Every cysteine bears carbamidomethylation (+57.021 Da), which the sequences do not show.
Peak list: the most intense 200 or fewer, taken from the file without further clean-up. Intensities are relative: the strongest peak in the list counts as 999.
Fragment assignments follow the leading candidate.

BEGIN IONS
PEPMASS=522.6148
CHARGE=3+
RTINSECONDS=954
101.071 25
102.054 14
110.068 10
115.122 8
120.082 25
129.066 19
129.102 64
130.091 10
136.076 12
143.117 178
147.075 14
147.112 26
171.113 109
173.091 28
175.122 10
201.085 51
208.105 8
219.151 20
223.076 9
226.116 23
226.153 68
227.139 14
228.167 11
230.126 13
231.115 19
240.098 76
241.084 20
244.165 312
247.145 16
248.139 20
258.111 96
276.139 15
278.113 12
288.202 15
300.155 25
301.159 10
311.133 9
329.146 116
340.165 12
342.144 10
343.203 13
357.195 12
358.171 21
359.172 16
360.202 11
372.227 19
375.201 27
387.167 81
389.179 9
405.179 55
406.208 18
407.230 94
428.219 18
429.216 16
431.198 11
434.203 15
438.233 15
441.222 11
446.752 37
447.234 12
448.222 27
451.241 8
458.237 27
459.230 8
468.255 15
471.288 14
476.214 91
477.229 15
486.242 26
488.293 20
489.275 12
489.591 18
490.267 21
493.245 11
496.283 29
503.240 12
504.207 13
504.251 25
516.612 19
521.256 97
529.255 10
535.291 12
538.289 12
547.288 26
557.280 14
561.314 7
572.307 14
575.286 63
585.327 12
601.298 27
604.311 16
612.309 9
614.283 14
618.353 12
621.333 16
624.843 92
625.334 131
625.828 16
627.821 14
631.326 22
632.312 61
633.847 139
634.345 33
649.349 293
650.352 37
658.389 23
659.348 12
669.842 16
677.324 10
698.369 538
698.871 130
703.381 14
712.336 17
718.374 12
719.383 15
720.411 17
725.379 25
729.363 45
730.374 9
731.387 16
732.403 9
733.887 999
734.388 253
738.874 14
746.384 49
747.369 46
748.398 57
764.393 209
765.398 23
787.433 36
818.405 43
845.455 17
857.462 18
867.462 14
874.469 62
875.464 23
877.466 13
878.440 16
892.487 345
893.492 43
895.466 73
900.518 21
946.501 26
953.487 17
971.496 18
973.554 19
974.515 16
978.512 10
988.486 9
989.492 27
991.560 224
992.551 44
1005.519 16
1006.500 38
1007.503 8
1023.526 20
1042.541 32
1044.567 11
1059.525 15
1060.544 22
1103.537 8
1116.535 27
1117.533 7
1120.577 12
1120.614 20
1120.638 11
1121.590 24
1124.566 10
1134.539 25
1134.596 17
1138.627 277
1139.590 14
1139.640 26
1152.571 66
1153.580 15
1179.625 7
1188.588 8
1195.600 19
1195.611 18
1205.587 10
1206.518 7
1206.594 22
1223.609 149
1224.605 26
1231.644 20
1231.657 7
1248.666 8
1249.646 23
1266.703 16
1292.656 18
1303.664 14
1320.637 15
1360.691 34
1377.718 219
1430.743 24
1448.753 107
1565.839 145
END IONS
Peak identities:
101.071  immonium Q
102.054  immonium E
120.082  immonium F
129.102  y1-H2O
136.076  immonium Y
143.117  a2
147.112  y1
171.113  b2
173.091  internal-AE-CO
201.085  internal-AE
219.151  internal-FV-CO
226.153  y2-H2O
227.139  y2-NH3
240.098  internal-EQ-H2O
244.165  y2
247.145  internal-FV
258.111  internal-EQ
278.113  internal-NY
300.155  b3
301.159  b3 iso1
311.133  internal-AEQ-H2O
329.146  internal-AEQ
358.171  internal-DKN
372.227  internal-KDK
375.201  internal-QFV
387.167  internal-EQF-H2O
405.179  internal-EQF
406.208  internal-KNY
407.230  y3
428.219  b4
438.233  y7-NH3^2
446.752  y7^2
476.214  internal-AEQF
489.591  y12^3
490.267  internal-FVKD
496.283  y8^2
504.251  y4-NH3
516.612  p-H2O^3
547.288  a5
557.280  b5-H2O
561.314  y9-NH3^2
575.286  b5
624.843  y10-H2O^2
625.334  y10-NH3^2
633.847  y10^2
634.345  y10^2 iso1
698.369  y11^2
698.871  y11^2 iso1
725.379  y12-NH3^2
733.887  y12^2
734.388  y12^2 iso1
746.384  y6-H2O
747.369  y6-NH3
764.393  y6
765.398  y6 iso1
874.469  y7-H2O
892.487  y7
893.492  y7 iso1
973.554  y8-H2O
991.560  y8
1120.614  y9-H2O
1121.590  y9-NH3
1138.627  y9
1139.640  y9 iso1
1248.666  y10-H2O
1249.646  y10-NH3
1266.703  y10
1377.718  y11-H2O
1448.753  y12-H2O
1565.839  p
Ranked matches:
#1 VAEQFVKDKNYPK (confidence 99%)
PTMs: none | Chemical formula: C72H112N18O21 | Precursor error: -1.5 ppm | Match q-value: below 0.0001 | Observed mass: 1564.823 Da | Order taken from the database: D8-N10

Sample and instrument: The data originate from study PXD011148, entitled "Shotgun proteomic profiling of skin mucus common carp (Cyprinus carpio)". The sample is from Cyprinus carpio. Recorded for this sample: material: skin mucus; treatment: Ichthyophthirius multifiliis exposure by cohabitation; time: 1 day post-exposure; group: exposed 1 day. Digestion of the proteins employed trypsin. Measurements were performed with TripleTOF 5600 as the instrument.